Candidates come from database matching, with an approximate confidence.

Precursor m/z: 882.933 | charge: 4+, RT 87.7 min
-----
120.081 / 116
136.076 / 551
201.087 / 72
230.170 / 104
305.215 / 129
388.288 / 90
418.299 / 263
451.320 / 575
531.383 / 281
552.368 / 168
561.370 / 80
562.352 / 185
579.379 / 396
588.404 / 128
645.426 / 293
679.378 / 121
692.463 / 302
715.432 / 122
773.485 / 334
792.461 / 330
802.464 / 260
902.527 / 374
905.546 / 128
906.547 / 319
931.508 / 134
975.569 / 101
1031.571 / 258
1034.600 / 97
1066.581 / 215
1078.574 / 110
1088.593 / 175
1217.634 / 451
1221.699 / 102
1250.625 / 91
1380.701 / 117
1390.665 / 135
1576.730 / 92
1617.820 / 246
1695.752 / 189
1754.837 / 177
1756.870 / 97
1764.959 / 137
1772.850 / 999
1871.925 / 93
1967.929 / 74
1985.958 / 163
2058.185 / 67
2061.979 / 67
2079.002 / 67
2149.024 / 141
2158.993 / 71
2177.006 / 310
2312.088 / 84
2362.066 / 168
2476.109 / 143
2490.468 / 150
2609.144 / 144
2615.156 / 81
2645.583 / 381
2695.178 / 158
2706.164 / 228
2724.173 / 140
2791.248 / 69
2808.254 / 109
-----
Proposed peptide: (+304.21)-LLNQEEGEYYNVPVADADNC(+57.02)SLLQK(+304.21) + a calcium ion in place of two protons (+37.947 Da) (site open) (prob. 90%)
Protein match: Protein kinase C gamma type (Prkcg, P63319) | Residues: 277-301 | Species: Rattus norvegicus
Peak identities: 136.076 -> immonium Y | 305.215 -> cleaved tag | 418.299 -> b(1) | 451.320 -> y(1) | 531.383 -> b(2) | 561.370 -> y(2)-H2O | 562.352 -> y(2)-NH3 | 579.379 -> y(2) | 645.426 -> b(3) | 692.463 -> y(3) | 773.485 -> b(4) | 902.527 -> b(5) | 1031.571 -> b(6) | 1034.600 -> y(6)-H2O | 1088.593 -> b(7) | 1217.634 -> b(8) | 1380.701 -> b(9) | 1576.730 -> y(11) | 1754.837 -> y(13)-H2O | 1756.870 -> b(12) | 1772.850 -> y(13) | 1871.925 -> y(14) | 1985.958 -> y(15) | 2149.024 -> y(16) | 2158.993 -> b(16)-H2O | 2177.006 -> b(16) | 2312.088 -> y(17) | 2706.164 -> b(21)-H2O | 2724.173 -> b(21)

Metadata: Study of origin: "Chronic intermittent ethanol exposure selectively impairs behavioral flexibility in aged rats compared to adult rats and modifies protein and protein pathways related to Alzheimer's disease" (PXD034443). The origin of the sample is Rattus norvegicus. The sample: material: hippocampus; time: young adult (8 weeks old at start); tmt mix: ethanol gavage and water gavage rats; fraction: 21. The digestion used trypsin. The measurements were made on Q Exactive HF.